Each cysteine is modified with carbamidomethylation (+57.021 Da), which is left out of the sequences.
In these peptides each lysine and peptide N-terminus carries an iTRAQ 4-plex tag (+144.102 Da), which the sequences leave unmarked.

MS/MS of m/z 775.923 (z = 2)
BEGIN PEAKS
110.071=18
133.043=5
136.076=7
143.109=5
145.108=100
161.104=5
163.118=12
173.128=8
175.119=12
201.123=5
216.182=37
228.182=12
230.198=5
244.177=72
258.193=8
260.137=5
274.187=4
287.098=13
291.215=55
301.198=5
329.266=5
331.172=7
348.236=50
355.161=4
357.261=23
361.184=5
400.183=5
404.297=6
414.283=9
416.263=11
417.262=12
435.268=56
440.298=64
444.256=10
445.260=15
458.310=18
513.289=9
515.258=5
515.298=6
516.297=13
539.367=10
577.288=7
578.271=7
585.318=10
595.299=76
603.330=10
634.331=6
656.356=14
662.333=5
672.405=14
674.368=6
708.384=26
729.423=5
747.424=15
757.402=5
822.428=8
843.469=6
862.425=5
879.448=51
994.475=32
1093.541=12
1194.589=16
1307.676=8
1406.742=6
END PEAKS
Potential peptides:
1) VITVDGNICSGK | 99%
Calculated mass: 1549.8378 Da
Bonds covered: 11 of 11
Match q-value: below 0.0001
Organism: Mus musculus
Residues whose order the peaks leave open: none
Peak annotations:
* 291.215 = y1
* 348.236 = y2
* 435.268 = y3
* 595.299 = y4
* 708.384 = y5
* 822.428 = y6
* 879.448 = y7
* 994.475 = y8
* 1093.541 = y9
* 1194.589 = y10
* 1307.676 = y11
* 244.177 = b1
* 357.261 = b2
* 458.310 = b3
* 672.405 = b5
* 729.423 = b6
* 843.469 = b7
* 274.187 = y1-NH3
* 417.262 = y3-H2O
* 577.288 = y4-H2O
* 578.271 = y4-NH3
* 862.425 = y7-NH3
* 440.298 = b3-H2O
* 539.367 = b4-H2O
* 216.182 = a1
* 329.266 = a2
* 173.128 = TV-CO internal
* 201.123 = TV internal
* 287.098 = DGN internal
* 400.183 = DGNI internal
* 133.043 = immonium C(cam)
* 145.108 = whole tag

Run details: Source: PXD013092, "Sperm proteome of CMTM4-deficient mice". The biological material was derived from Mus musculus. Conditions of this sample: material: sperm; itraq mix: Cmtm4 knockout and wild type. Peptides were generated by digestion with trypsin. MS instrument: Q Exactive.